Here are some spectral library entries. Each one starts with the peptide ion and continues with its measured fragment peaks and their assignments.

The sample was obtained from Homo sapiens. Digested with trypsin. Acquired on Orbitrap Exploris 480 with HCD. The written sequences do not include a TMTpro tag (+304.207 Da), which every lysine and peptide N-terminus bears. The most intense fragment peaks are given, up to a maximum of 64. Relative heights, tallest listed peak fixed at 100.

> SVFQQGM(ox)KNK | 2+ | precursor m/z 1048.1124
230.170 4
233.180 2
305.214 2 cleaved tag
388.289 1
392.247 4 b1
451.320 3 y1
463.320 1 a2
491.315 4 b2
565.362 2 y2
638.383 3 b3
766.442 4 b4
894.500 4 b5
896.005 1
951.521 1 b6
980.595 1
997.663 2 y3
1007.105 3
1007.599 7
1016.111 100 precursor-CH4SO(2+)
1039.105 2 precursor-H2O(2+)
1039.596 5 precursor-NH3(2+)
1137.723 4 y5-CH4SO
1201.724 2 y5
1265.780 2 y6-CH4SO
1329.781 1 y6
1393.836 2 y7-CH4SO
1466.863 1 b8-CH4SO
1540.909 2 y8-CH4SO
1580.908 1 b9-CH4SO
1604.909 1 y8
1644.897 1 b9
1727.006 1
1802.054 2
1854.054 1
1870.080 2
1871.081 10
1874.090 7
1876.099 7
1934.078 2
1935.078 8
1938.088 4
1940.097 5
ID confidence: 99%

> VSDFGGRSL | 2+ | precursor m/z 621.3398
110.071 3
112.086 3 immonium R-NH3
115.086 3
120.080 7 immonium F
219.133 8 y2
230.169 12
233.179 4
250.138 6
252.144 4
254.123 5
301.132 9
303.197 12
305.213 9 cleaved tag
312.190 7
321.208 32
323.224 7
343.189 35
348.254 3
358.207 4 y3-NH3
376.285 7 a1
401.192 4
404.280 13 b1
418.217 3 int(FGGR)
428.244 5
454.284 4
459.301 5
461.226 4
471.254 4
491.311 4 b2
498.281 4
512.278 13 b7(2+)
518.259 14
521.282 3
523.259 9
536.269 100
541.796 4
564.799 50
606.338 48 b3
612.336 6 precursor-H2O(2+)
636.343 84 y6
751.370 3 y7
753.405 7 b4
810.427 6 b5
838.400 12 y8
867.447 5 b6
884.474 4
937.467 3
968.456 5
971.466 5
973.473 6
1006.521 6 b7-NH3
1012.513 7
1063.516 6
1064.515 7
1066.526 6
1068.537 6
1069.534 7
1080.539 15
1081.538 61
1083.548 26
1084.548 40
1086.556 66
1111.541 3
1115.556 4
ID confidence: 90%